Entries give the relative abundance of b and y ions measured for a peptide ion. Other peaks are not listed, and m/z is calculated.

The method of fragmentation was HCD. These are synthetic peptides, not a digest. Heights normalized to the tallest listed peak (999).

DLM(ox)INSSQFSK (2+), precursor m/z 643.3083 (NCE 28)
797.379  999 = y7
376.154  862 = b3
910.463  862 = y8
529.253  523 = y9^2
683.336  308 = y6
229.118  287 = b2
1057.498  239 = y9
234.145  190 = y2
596.304  182 = y5
381.213  177 = y3
147.113  163 = y1
489.238  135 = b4
585.795  72 = y10^2
603.281  66 = b5
509.272  55 = y4
690.313  32 = b6

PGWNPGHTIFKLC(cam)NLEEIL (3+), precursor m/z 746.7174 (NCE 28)
997.483  999 = b17^2
132.102  478 = y1
245.186  352 = y2
455.204  300 = b4
932.962  281 = b16^2
746.908  199 = y12^2
868.440  165 = b15^2
1054.025  154 = b18^2
424.196  149 = b8^2
960.469  141 = b9
843.948  124 = y14^2
373.672  109 = b7^2
811.898  108 = b14^2
155.081  93 = b2
341.161  89 = b3
847.385  78 = b8
1107.537  73 = b10
480.738  68 = b9^2
754.877  55 = b13^2
554.272  48 = b10^2
674.862  44 = b12^2
618.320  43 = b11^2
609.278  31 = b6
374.229  30 = y3
892.474  29 = y15^2
1235.632  26 = b11
552.257  21 = b5

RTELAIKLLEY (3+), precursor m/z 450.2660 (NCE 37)
182.081  999 = y1
387.199  884 = b3
684.404  855 = b6
571.320  779 = b5
500.283  489 = b4
812.499  285 = b7
463.295  258 = b8^2
665.387  78 = y5
519.837  74 = b9^2
258.156  64 = b2
925.583  35 = b8
311.124  21 = y2
778.471  19 = y6
424.208  12 = y3
584.358  8 = b10^2

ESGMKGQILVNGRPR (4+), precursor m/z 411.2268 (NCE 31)
406.248  999 = y7^2
555.331  639 = y10^2
349.706  611 = y6^2
462.791  341 = y8^2
619.378  197 = y11^2
475.942  196 = y13^3
413.254  196 = y11^3
504.952  137 = y14^3
300.172  121 = y5^2
599.337  102 = y5
175.119  94 = y1
272.172  75 = y2
526.820  71 = y9^2
456.935  61 = y12^3
698.406  41 = y6
485.294  31 = y4
243.151  27 = y4^2
811.490  20 = y7
684.898  15 = y12^2
217.082  14 = b2
579.303  13 = b11^2
271.168  8 = y7^3

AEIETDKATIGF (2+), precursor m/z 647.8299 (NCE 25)
223.108  999 = y2
852.446  934 = y8
201.087  917 = b2
981.489  828 = y9
166.086  800 = y1
959.468  601 = b9
1072.552  426 = b10
1094.573  390 = y10
314.171  315 = b3
751.398  269 = y7
547.790  264 = y10^2
336.192  253 = y3
443.214  191 = b4
858.420  176 = b8
1129.573  168 = b11
437.239  107 = y4
636.372  101 = y6
508.277  82 = y5
565.290  58 = b11^2
544.261  54 = b5
659.288  53 = b6
787.383  45 = b7
480.238  27 = b9^2

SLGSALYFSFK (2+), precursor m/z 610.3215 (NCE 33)
1019.520  999 = y9
201.123  529 = b2
691.345  328 = y5
528.282  289 = y4
381.213  263 = y3
804.429  256 = y6
875.466  188 = y7
147.113  166 = y1
258.145  162 = b3
962.498  148 = y8
692.361  95 = b7
294.181  90 = y2
529.298  65 = b6
510.263  37 = y9^2
345.177  30 = b4
346.176  24 = y5^2

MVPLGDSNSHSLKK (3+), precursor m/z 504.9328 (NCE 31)
641.841  999 = y12^2
536.773  437 = y10^2
593.315  350 = y11^2
1072.538  186 = y10
231.116  171 = b2
147.113  94 = y1
450.749  76 = y8^2
475.324  67 = y4
900.490  42 = y8
1185.622  41 = y11
275.208  36 = y2
699.415  29 = y6
612.383  23 = y5
1015.517  20 = y9
691.375  18 = y13^2
508.262  18 = y9^2
306.695  16 = y5^2
813.458  16 = y7
388.292  15 = y3

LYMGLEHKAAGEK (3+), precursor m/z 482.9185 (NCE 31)
585.800  999 = y11^2
586.300  637 = b11^2
667.332  494 = y12^2
520.280  397 = y10^2
147.113  335 = y1
277.155  201 = b2
475.251  126 = y5
740.405  118 = y7
869.448  108 = y8
603.346  94 = y6
1039.553  89 = y10
370.706  78 = y7^2
333.177  68 = y3
491.769  50 = y9^2
404.214  34 = y4
982.532  21 = y9